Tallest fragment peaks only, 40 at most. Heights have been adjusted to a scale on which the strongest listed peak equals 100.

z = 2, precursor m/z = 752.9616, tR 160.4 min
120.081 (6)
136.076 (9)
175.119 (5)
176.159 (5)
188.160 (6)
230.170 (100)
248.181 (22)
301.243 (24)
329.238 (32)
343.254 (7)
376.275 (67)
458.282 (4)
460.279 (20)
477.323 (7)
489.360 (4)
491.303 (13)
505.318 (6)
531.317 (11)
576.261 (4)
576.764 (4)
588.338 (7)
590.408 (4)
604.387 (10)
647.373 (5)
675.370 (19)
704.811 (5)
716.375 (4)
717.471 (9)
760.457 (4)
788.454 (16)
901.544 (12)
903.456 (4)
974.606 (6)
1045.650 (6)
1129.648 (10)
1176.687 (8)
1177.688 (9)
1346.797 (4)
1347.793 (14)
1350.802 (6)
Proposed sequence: (tmt)-VMAGSLLLDK(tmt) [high]
Modified residues: a TMT 6/10/11-plex tag on the N-terminus and a TMT 6/10/11-plex tag on K10; Molecular formula: C62[13C]8H123N13[15N]2O18S; Theoretical neutral mass: 1503.9100 Da; Share of listed intensity explained: 75%; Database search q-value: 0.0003; Precursor neutral mass: 1503.909 Da; Stretches of unproven order: none
Peak labels:
- 230.170: whole tag
- 301.243: a1
- 329.238: b1
- 376.275: y1
- 460.279: b2
- 491.303: y2
- 531.317: b3
- 588.338: b4
- 604.387: y3
- 647.373: a5
- 675.370: b5
- 717.471: y4
- 760.457: a6
- 788.454: b6
- 901.544: b7
- 974.606: y7
- 1045.650: y8
- 1129.648: b9
- 1176.687: y9
- 1177.688: y9 isotope

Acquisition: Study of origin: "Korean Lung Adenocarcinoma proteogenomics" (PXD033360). organism=Homo sapiens. Sample conditions: material: lung tissue; clinical group: never-smoker lung adenocarcinoma without EGFR or ALK alteration; extract: tryptic peptides, high-pH reversed-phase fraction, global proteome; fraction: 22. Protease for the digest: trypsin. Instrument = Q Exactive; fragmentation = HCD.